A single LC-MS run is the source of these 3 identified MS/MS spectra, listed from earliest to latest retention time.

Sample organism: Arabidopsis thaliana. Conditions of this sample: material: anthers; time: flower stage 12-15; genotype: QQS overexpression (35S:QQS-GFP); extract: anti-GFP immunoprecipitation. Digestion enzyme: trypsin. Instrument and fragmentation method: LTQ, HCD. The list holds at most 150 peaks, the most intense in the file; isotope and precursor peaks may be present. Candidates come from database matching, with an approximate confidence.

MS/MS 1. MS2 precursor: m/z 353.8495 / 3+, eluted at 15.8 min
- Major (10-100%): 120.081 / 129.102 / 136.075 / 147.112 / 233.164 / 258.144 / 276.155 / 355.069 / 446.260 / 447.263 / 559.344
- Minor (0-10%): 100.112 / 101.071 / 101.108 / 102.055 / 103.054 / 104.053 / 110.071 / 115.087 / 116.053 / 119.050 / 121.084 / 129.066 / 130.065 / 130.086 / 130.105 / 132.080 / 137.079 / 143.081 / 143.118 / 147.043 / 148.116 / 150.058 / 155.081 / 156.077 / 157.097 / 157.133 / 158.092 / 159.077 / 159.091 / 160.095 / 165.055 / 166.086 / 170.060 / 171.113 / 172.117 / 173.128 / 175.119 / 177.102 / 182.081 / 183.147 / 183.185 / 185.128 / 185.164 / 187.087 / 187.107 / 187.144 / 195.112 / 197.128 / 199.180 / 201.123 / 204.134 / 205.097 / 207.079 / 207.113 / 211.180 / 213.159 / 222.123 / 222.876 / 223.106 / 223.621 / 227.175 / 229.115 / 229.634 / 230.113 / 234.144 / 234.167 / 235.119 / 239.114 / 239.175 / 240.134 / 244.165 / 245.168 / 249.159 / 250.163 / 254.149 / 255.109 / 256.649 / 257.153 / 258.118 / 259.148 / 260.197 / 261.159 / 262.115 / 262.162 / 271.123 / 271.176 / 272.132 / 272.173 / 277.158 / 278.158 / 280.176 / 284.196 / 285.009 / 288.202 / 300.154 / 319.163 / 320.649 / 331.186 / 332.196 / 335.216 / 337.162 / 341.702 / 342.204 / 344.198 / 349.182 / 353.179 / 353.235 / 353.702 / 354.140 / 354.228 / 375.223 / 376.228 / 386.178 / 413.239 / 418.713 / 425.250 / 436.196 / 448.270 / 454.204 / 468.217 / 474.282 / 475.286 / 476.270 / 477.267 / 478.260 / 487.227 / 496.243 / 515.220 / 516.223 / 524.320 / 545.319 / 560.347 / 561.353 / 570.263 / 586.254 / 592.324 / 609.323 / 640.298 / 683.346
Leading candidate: DRNEAWIR
Certainty: probable
PTMs: none
Error: +0.9 ppm
Neutral mass: 1058.527 Da
What each peak is: 102.055 is Imm-E | 158.092 is y1-NH3 | 159.091 is Imm-W | 160.095 is Imm-W M+1 | 175.119 is y1 | 255.109 is b2-NH3 | 271.176 is y2-NH3 | 272.132 is b2 | 288.202 is y2 | 386.178 is b3 | 474.282 is y3 | 475.286 is y3 M+1 | 487.227 is a4 | 515.220 is b4 | 516.223 is b4 M+1 | 545.319 is y4 | 586.254 is b5

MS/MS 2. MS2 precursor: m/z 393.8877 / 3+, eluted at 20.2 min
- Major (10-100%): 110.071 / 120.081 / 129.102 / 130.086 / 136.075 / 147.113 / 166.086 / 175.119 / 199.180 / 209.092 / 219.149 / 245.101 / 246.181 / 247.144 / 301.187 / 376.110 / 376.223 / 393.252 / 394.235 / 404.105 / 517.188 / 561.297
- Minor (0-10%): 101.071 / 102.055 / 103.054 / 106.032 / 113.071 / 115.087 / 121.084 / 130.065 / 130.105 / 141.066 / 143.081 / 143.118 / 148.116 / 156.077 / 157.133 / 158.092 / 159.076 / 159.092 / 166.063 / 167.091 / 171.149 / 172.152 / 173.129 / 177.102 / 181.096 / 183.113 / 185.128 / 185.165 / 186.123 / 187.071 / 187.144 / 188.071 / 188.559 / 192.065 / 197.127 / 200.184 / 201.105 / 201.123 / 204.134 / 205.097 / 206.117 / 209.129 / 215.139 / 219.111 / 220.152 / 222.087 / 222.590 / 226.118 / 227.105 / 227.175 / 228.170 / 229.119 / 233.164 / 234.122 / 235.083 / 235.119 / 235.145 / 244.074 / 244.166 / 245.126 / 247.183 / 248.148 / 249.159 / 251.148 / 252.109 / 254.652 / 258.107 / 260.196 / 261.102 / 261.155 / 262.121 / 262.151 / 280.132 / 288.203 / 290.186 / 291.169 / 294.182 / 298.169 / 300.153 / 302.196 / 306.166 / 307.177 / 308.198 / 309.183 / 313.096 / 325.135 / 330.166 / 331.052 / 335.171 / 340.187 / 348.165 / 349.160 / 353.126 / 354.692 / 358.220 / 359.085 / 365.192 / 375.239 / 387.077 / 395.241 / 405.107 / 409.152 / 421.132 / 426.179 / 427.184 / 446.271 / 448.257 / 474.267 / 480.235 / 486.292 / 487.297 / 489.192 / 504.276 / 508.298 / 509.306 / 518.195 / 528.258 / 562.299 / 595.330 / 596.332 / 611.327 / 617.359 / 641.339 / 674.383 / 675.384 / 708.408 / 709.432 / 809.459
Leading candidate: AADLTISPVHR
Certainty: probable
PTMs: none
Error: +0.4 ppm
Neutral mass: 1178.641 Da
What each peak is: 110.071 is Imm-H | 115.087 is a2 | 143.081 is b2 | 158.092 is y1-NH3 | 175.119 is y1 | 254.652 is y4++ | 258.107 is b3 | 298.169 is y5++ | 508.298 is y4 | 509.306 is y4 M+1 | 595.330 is y5 | 596.332 is y5 M+1 | 708.408 is y6 | 809.459 is y7

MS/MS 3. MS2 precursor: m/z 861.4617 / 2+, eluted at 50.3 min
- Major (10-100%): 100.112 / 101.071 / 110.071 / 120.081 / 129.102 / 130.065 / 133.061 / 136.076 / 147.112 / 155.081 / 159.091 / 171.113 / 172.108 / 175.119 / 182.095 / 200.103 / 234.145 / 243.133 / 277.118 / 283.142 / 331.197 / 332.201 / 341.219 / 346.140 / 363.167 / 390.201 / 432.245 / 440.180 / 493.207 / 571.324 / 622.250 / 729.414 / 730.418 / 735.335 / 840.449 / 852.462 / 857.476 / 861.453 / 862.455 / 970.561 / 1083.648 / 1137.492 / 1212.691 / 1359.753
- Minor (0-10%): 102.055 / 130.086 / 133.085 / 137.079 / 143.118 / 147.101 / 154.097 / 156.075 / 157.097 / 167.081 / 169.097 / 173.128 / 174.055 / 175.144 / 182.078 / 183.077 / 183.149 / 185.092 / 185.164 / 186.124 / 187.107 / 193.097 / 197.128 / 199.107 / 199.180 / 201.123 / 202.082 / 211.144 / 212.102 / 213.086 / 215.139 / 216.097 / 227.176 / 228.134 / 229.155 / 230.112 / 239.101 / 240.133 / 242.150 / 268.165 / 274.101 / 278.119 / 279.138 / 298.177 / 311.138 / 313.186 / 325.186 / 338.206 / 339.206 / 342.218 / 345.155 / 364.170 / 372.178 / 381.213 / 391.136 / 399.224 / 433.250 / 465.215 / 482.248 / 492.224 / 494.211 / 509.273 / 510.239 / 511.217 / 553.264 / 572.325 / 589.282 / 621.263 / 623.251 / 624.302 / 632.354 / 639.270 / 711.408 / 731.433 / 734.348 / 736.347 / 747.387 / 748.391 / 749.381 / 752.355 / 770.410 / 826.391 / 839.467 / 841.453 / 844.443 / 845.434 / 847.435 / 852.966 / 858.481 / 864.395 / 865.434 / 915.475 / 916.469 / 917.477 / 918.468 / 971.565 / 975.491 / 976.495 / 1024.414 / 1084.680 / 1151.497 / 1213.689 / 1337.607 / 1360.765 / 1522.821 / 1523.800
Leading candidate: QAYFELLQPSLTPSK
Certainty: secure
PTMs: none
Error: +3.1 ppm
Neutral mass: 1720.909 Da
What each peak is: 101.071 is a1 | 102.055 is Imm-E | 120.081 is Imm-F | 129.102 is y1-H2O | 130.086 is y1-NH3 | 136.076 is Imm-Y | 137.079 is Imm-Y M+1 | 147.112 is y1 | 157.097 is internal PS-CO | 167.081 is internal PS-H2O | 171.113 is internal TP-CO | 172.108 is a2 | 173.128 is internal SL-CO | 182.095 is b2-H2O | 183.077 is b2-NH3 | 185.092 is internal PS | 197.128 is internal LT-H2O | 199.107 is internal TP | 199.180 is internal LL-CO | 200.103 is b2 | 201.123 is internal SL | 215.139 is internal LT | 227.176 is internal LL | 234.145 is y2 | 242.150 is internal LQ | 243.133 is internal EL | 277.118 is internal FE | 278.119 is internal FE M+1 | 283.142 is internal YF-CO | 298.177 is internal PSL | 311.138 is internal YF | 313.186 is y3-H2O | 331.197 is y3 | 332.201 is y3 M+1 | 345.155 is b3-H2O | 346.140 is b3-NH3 | 363.167 is b3 | 364.170 is b3 M+1 | 390.201 is internal FEL | 399.224 is internal PSLT | 432.245 is y4 | 433.250 is y4 M+1 | 440.180 is internal YFE | 492.224 is b4-H2O | 493.207 is b4-NH3 | 494.211 is b4-NH3 M+1 | 510.239 is b4 | 511.217 is internal AYFE | 553.264 is internal YFEL | 621.263 is b5-H2O | 622.250 is b5-NH3 | 623.251 is b5-NH3 M+1 | 632.354 is y6 | 639.270 is b5 | 711.408 is y7-H2O | 729.414 is y7 | 730.418 is y7 M+1 | 734.348 is b6-H2O | 735.335 is b6-NH3 | 752.355 is b6 | 839.467 is y8-H2O | 840.449 is y8-NH3 | 841.453 is y8-NH3 M+1 | 847.435 is b7-H2O | 852.462 is prec-H2O++ | 852.966 is prec-H2O++ M+1 | 857.476 is y8 | 858.481 is y8 M+1 | 861.453 is prec++ | 865.434 is b7 | 970.561 is y9 | 971.565 is y9 M+1 | 975.491 is b8-H2O | 976.495 is b8-H2O M+1 | 1083.648 is y10 | 1212.691 is y11 | 1213.689 is y11 M+1 | 1359.753 is y12 | 1360.765 is y12 M+1 | 1522.821 is y13